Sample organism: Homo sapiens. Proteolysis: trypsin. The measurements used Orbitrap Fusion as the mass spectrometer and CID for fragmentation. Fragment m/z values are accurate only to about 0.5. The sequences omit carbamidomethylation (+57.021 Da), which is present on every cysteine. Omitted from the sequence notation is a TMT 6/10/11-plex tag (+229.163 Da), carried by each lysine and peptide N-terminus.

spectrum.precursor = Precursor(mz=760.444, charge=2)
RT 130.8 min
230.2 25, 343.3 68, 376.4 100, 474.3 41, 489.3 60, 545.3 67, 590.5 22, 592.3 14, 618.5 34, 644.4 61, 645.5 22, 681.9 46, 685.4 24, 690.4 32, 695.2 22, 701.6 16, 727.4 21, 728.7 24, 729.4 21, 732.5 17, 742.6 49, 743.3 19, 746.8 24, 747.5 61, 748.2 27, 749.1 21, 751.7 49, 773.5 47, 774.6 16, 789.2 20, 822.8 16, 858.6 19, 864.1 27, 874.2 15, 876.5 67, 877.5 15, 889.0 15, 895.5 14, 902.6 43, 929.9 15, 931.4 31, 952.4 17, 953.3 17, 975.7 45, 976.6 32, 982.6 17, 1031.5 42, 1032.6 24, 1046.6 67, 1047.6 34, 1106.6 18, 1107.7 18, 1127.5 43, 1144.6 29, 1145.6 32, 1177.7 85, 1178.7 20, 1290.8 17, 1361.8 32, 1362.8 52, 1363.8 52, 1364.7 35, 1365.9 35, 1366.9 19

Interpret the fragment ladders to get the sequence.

With a charge of 2+, the precursor at m/z 760.444 amounts to 1518.873 Da as a neutral molecule.

y series read C-terminus first; origin at water plus a proton (19.018):
y1 376.4: +357.4 = K(+229.16)
y2 489.3: +112.9 = L/I
y3 618.5: +129.2 = E
y4 747.5: +129.0 = E
y5 876.5: +129.0 = E
y6 975.7: +99.2 = V
y7 1046.6: +70.9 = A
y8 1177.7: +131.1 = M
MH+ - last y ion: 342.2 = L/I with the terminal +229.16

Reading from the N-terminal end, the b series starts at a proton (1.007):
b1 343.3: +342.3 = L/I with the terminal +229.16
b2 474.3: +131.0 = M
b3 545.3: +71.0 = A
b4 644.4: +99.1 = V
b5 773.5: +129.1 = E
b6 902.6: +129.1 = E
b7 1031.5: +128.9 = E
b8 1144.6: +113.1 = L/I
Gap between the last b ion and the whole peptide (MH+, less water): 357.3 = K(+229.16)

The assignment is LMAVEEELK, and calculation gives its mass as 1518.873 Da. These steps cannot tell L from I.

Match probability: 0.99
Explained peaks: 376.4: y1, 489.3: y2, 618.5: y3, 747.5: y4, 876.5: y5, 975.7: y6, 1046.6: y7, 1177.7: y8, 343.3: b1, 474.3: b2, 545.3: b3, 644.4: b4, 773.5: b5, 902.6: b6, 1031.5: b7, 1144.6: b8, 729.4: y4-H2O, 858.6: y5-H2O, 751.7: p-H2O(2+), 645.5: b4+i, 774.6: b5+i, 877.5: y5+i, 976.6: y6+i, 1032.6: b7+i, 1047.6: y7+i, 1178.7: y8+i